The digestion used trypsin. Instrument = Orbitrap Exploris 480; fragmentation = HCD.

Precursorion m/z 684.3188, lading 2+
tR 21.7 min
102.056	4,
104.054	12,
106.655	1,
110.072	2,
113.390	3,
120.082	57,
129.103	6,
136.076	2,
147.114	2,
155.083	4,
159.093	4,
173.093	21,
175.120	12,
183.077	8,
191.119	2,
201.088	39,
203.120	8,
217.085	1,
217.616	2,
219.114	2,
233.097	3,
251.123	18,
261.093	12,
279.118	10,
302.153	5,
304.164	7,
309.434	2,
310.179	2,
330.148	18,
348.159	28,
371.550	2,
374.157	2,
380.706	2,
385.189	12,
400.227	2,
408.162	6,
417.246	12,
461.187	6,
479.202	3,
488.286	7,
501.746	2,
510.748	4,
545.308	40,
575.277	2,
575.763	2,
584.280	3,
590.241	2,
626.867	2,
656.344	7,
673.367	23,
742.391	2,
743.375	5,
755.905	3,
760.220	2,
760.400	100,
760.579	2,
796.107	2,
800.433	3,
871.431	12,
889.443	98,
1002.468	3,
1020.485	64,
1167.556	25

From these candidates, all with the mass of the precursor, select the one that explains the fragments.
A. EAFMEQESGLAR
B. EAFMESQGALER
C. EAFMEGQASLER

B. The matched b and y ions number 11 for A, 16 for B and 13 for C.

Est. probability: 99%
Matched peaks: y7 = 760.400, y8 = 889.443, y9 = 1020.485, Imm-F = 120.082, y5 = 545.308, b2 = 201.088, b3 = 348.159, y10 = 1167.556, y6 = 673.367, a2 = 173.093, b3-H2O = 330.148, internal FM-CO = 251.123, y8-H2O = 871.431, y1 = 175.120, internal ME = 261.093, y3 = 417.246, Imm-M = 104.054, internal FM = 279.118, b2-H2O = 183.077, y2 = 304.164, y4 = 488.286, y6-NH3 = 656.344, internal FME = 408.162, b4-H2O = 461.187, y7-NH3 = 743.375, y9^2 = 510.748, a1 = 102.056, y10^2 = 584.280, y9-H2O = 1002.468, internal ME-CO = 233.097, b4 = 479.202, y9-H2O^2 = 501.746, y10-H2O^2 = 575.277, internal AF-CO = 191.119, y10-NH3^2 = 575.763, y7-H2O = 742.391, y7^2 = 380.706, internal AF = 219.114, internal ES = 217.085